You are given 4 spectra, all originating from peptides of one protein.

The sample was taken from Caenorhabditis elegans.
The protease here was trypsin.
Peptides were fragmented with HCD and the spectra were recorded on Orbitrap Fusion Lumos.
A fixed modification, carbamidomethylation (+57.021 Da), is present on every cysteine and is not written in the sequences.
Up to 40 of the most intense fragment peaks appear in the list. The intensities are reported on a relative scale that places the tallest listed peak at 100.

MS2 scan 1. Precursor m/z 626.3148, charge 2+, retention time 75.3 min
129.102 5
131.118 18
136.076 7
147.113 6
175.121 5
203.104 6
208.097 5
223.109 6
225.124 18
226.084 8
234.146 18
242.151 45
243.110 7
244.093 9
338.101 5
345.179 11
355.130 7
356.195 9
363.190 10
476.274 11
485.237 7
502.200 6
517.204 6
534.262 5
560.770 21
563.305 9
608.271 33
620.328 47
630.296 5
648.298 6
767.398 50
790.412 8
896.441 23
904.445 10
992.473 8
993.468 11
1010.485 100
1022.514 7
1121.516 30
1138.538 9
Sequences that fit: {"IQNEFGSIESK": "firm"}
Peaks accounted for:
129.102 5 y(1)-H2O
131.118 18 ?
136.076 7 ?
147.113 6 y(1)
175.121 5 ?
203.104 6 ?
208.097 5 ?
223.109 6 ?
225.124 18 b(2)-NH3
226.084 8 NE-H2O internal
234.146 18 y(2)
242.151 45 b(2)
243.110 7 QN internal
244.093 9 NE internal
338.101 5 ?
345.179 11 y(3)-H2O
355.130 7 ?
356.195 9 b(3)
363.190 10 y(3)
476.274 11 y(4)
485.237 7 b(4)
502.200 6 ?
517.204 6 ?
534.262 5 ?
560.770 21 y(10)-H2O++
563.305 9 y(5)
608.271 33 ?
620.328 47 y(6)
630.296 5 ?
648.298 6 ?
767.398 50 y(7)
790.412 8 ?
896.441 23 y(8)
904.445 10 ?
992.473 8 y(9)-H2O
993.468 11 ?
1010.485 100 y(9)
1022.514 7 ?
1121.516 30 y(10)-NH3
1138.538 9 y(10)

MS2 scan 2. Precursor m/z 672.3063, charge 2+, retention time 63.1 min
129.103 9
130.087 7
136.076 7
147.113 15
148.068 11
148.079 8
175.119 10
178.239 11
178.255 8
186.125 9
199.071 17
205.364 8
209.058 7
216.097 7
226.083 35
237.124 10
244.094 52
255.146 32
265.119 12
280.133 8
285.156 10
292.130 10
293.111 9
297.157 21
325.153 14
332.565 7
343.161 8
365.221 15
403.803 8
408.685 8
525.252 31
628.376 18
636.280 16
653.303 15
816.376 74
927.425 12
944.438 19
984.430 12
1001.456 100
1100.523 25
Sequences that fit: {"ENVGQYQCFAK": "firm"}
Peaks accounted for:
129.103 9 y(1)-H2O
130.087 7 y(1)-NH3
136.076 7 Y immonium
147.113 15 y(1)
148.068 11 ?
148.079 8 ?
175.119 10 ?
178.239 11 ?
178.255 8 ?
186.125 9 ?
199.071 17 ?
205.364 8 ?
209.058 7 ?
216.097 7 a(2)
226.083 35 b(2)-H2O
237.124 10 ?
244.094 52 b(2)
255.146 32 ?
265.119 12 ?
280.133 8 ?
285.156 10 VGQ internal
292.130 10 QY internal
293.111 9 ?
297.157 21 ?
325.153 14 b(3)-H2O
332.565 7 ?
343.161 8 b(3)
365.221 15 y(3)
403.803 8 ?
408.685 8 y(6)++
525.252 31 y(4)
628.376 18 ?
636.280 16 y(5)-NH3
653.303 15 y(5)
816.376 74 y(6)
927.425 12 ?
944.438 19 y(7)
984.430 12 y(8)-NH3
1001.456 100 y(8)
1100.523 25 y(9)

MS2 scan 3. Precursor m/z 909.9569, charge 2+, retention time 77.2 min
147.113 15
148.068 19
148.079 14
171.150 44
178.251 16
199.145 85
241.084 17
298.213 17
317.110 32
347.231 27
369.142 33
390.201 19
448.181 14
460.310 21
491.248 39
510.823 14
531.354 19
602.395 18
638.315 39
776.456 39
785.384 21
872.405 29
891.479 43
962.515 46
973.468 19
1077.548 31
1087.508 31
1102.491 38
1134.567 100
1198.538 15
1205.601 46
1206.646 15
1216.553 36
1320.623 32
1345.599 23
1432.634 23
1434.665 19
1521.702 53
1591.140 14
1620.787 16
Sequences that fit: {"VVVSNDAGDADSSAALTVK": "firm"}
Peaks accounted for:
147.113 15 y(1)
148.068 19 ?
148.079 14 ?
171.150 44 a(2)
178.251 16 ?
199.145 85 b(2)
241.084 17 ?
298.213 17 b(3)
317.110 32 SND internal
347.231 27 y(3)
369.142 33 ?
390.201 19 ?
448.181 14 ?
460.310 21 y(4)
491.248 39 ?
510.823 14 ?
531.354 19 y(5)
602.395 18 y(6)
638.315 39 ?
776.456 39 y(8)
785.384 21 ?
872.405 29 ?
891.479 43 y(9)
962.515 46 y(10)
973.468 19 ?
1077.548 31 y(11)
1087.508 31 ?
1102.491 38 ?
1134.567 100 y(12)
1198.538 15 ?
1205.601 46 y(13)
1206.646 15 ?
1216.553 36 ?
1320.623 32 y(14)
1345.599 23 ?
1432.634 23 ?
1434.665 19 y(15)
1521.702 53 y(16)
1591.140 14 ?
1620.787 16 y(17)
Another precursor seems to contribute: EEQSEENTSFFTNEK, 2+, precursor 909.89. Ions: 390.201 [y(3)], 491.248 [y(4)], 638.315 [y(5)], 785.384 [y(6)], 973.468 [y(8)], 1087.508 [y(9)], 1216.553 [y(10)], 1345.599 [y(11)], 1432.634 [y(12)]

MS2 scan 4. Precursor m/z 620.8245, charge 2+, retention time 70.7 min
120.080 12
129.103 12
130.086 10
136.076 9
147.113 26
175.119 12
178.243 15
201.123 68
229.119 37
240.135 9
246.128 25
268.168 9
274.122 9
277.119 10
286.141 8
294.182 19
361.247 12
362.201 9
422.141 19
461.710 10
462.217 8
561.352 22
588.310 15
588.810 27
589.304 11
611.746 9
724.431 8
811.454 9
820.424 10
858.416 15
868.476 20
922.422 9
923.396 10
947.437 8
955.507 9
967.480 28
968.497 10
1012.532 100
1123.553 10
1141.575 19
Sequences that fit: {"VEGSGSYSITIK": "firm"}
Peaks accounted for:
120.080 12 ?
129.103 12 y(1)-H2O
130.086 10 y(1)-NH3
136.076 9 Y immonium
147.113 26 y(1)
175.119 12 ?
178.243 15 ?
201.123 68 a(2)
229.119 37 b(2)
240.135 9 ?
246.128 25 ?
268.168 9 ?
274.122 9 ?
277.119 10 ?
286.141 8 b(3)
294.182 19 ?
361.247 12 y(3)
362.201 9 ?
422.141 19 ?
461.710 10 ?
462.217 8 ?
561.352 22 y(5)
588.310 15 ?
588.810 27 ?
589.304 11 ?
611.746 9 ?
724.431 8 y(6)
811.454 9 y(7)
820.424 10 ?
858.416 15 ?
868.476 20 y(8)
922.422 9 ?
923.396 10 ?
947.437 8 ?
955.507 9 y(9)
967.480 28 ?
968.497 10 ?
1012.532 100 y(10)
1123.553 10 y(11)-H2O
1141.575 19 y(11)

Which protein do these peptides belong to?
Muscle M-line assembly protein unc-89 (unc-89, O01761).